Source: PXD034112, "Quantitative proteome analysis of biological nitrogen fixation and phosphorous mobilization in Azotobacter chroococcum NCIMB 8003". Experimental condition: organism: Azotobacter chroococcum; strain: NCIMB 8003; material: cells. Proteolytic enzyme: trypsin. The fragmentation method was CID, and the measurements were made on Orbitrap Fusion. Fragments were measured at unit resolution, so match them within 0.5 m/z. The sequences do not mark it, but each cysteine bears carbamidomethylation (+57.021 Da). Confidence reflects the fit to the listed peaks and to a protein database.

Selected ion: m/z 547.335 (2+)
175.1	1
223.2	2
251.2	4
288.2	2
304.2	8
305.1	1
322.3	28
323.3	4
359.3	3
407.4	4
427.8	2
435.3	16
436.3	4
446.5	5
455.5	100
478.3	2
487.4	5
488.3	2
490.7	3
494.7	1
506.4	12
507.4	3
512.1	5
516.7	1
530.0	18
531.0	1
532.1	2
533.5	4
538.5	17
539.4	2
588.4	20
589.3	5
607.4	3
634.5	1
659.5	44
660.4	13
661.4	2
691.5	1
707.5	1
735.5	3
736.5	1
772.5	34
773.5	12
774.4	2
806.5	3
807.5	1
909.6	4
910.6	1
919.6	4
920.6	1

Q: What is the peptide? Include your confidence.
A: ALHLATQAIR (99%)

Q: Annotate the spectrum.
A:
y8++: 455.5
y6: 659.5
y7: 772.5
b3: 322.3
y5: 588.4
prec-H2O++: 538.5
b4: 435.3
y6 iso1: 660.4
b5: 506.4
y7 iso1: 773.5
b3-H2O: 304.2
y9++: 512.1
y4: 487.4
a4: 407.4
y8: 909.6
b4 iso1: 436.3
b9: 919.6
b6: 607.4
y3: 359.3
b7: 735.5
b8: 806.5
b5 iso1: 507.4
y2: 288.2
a5: 478.3
y8 iso1: 910.6
b7 iso1: 736.5
b9 iso1: 920.6
b8 iso1: 807.5

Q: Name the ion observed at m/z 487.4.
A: At m/z 487.4: y4, corresponding to the last 4 residues (QAIR), charge 1+.

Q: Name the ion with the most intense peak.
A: The ion observed at m/z 455.5 is y8++. It represents the last 8 residues (HLATQAIR), charge 2+.

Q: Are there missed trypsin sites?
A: There are none.

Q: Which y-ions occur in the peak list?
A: y2, y3, y4, y5, y6, y7, y8 and y9.